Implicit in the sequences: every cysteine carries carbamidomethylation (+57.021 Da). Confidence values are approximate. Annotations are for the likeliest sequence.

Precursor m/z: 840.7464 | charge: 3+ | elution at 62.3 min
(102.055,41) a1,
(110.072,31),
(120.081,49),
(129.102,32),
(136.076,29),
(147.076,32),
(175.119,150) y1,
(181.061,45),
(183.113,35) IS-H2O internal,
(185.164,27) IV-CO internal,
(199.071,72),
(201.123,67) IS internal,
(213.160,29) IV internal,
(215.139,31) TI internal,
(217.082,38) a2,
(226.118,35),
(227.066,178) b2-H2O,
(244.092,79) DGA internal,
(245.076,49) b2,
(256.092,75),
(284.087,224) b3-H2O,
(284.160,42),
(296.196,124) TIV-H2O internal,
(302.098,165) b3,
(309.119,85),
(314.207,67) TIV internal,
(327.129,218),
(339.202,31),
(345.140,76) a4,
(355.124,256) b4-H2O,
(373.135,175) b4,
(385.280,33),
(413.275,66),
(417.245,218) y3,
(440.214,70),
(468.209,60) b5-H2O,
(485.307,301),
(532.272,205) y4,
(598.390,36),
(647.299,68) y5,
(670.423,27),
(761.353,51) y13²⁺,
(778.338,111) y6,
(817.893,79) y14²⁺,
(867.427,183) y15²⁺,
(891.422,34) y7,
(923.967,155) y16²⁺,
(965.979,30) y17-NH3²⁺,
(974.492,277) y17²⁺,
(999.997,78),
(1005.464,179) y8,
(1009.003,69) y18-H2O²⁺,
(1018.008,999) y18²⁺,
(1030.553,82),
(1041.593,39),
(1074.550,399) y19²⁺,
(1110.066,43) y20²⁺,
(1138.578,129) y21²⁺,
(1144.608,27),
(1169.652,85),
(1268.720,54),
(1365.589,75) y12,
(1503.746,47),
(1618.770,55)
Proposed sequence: EDGAISTIVLRGSTDNLMDDIER
Posterior probability: 99%
Other possibilities: -
Mods: none
Formula: C103H174N30O41S
Calculated mass: 2519.2173 Da
Share of listed intensity explained: 74%
Observed mass: 2519.217 Da

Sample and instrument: The sample analysed here came from Homo sapiens. The sample: strain: HEK293; material: cells; extract: total proteome; method: SILAC labelling; fraction: 02. Cleaved with trypsin. Ions fragmented via HCD.